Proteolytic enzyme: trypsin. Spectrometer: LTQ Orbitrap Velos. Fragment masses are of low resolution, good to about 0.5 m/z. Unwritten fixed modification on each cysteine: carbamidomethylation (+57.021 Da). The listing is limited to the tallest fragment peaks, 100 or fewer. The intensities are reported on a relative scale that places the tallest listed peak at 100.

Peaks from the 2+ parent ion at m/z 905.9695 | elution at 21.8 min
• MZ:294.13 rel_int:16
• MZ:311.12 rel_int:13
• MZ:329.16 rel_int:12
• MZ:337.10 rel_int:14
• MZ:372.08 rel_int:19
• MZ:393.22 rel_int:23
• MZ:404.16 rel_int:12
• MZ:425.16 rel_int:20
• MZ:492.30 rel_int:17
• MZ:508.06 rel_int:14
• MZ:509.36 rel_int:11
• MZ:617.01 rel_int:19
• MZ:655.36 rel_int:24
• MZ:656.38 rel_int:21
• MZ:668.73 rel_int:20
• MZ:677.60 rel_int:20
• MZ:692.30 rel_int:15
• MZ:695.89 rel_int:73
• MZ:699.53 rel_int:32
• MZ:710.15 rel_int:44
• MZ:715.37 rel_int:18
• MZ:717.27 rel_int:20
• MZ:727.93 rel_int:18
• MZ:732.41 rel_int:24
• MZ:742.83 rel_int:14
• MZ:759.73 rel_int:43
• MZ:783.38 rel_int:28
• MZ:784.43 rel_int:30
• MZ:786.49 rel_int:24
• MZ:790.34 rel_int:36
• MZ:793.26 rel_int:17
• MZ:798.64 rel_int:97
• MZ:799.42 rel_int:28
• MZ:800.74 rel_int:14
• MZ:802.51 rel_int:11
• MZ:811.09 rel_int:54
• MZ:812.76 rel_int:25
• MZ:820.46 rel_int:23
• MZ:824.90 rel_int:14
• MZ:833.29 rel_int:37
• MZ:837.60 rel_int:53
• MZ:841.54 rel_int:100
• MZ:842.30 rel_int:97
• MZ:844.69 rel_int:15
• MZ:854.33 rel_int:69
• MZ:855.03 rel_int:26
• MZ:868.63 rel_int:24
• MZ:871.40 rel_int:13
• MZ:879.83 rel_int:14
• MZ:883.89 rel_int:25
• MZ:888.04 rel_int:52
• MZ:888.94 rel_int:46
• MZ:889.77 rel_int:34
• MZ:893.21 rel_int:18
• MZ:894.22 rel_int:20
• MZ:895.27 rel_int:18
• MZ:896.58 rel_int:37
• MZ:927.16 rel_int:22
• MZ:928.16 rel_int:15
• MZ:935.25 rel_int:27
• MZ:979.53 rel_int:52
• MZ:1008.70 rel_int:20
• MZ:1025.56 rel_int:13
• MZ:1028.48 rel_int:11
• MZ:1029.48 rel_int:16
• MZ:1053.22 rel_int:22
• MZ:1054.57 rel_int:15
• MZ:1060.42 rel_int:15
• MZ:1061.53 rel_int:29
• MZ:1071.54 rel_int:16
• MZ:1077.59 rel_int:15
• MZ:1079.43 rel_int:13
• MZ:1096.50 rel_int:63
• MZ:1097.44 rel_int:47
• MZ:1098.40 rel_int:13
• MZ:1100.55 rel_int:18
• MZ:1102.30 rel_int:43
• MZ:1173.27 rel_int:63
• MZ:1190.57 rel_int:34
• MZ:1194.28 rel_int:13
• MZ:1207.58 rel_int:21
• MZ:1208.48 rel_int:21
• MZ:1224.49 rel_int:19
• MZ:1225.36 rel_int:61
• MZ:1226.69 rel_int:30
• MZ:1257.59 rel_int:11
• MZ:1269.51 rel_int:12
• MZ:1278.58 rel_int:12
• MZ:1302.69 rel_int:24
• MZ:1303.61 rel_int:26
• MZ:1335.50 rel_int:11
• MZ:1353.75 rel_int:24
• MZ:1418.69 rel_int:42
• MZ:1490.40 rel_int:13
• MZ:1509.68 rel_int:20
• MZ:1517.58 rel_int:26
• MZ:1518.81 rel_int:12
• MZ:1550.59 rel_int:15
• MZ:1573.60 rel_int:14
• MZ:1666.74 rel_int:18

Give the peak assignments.
  294.13 y2
  311.12 b3-H2O
  329.16 b3
  393.22 y3
  655.36 y5
  677.60 y11++
  710.15 b12++
  715.37 b6
  759.73 b13++
  783.38 y6
  786.49 b7
  798.64 y13++
  896.58 prec-H2O++
  1025.56 y8
  1028.48 b9
  1096.50 y9
  1097.44 y9 iso1
  1224.49 y10
  1303.61 b11
  1353.75 y11
  1418.69 b12
  1517.58 b13

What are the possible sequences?
  SQLEEKANQKFDVFK - 99%

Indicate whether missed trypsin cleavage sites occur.
Count: 2. Location: after K6 and K10.

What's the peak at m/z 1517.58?
What appears at m/z 1517.58 is b13, namely the first 13 residues (SQLEEKANQKFDV), charge 1+.

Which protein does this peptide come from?
Cystatin-B (Cstb, P01041), residues 25 to 39.

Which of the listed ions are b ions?
b3, b6, b7, b9, b11, b12 and b13.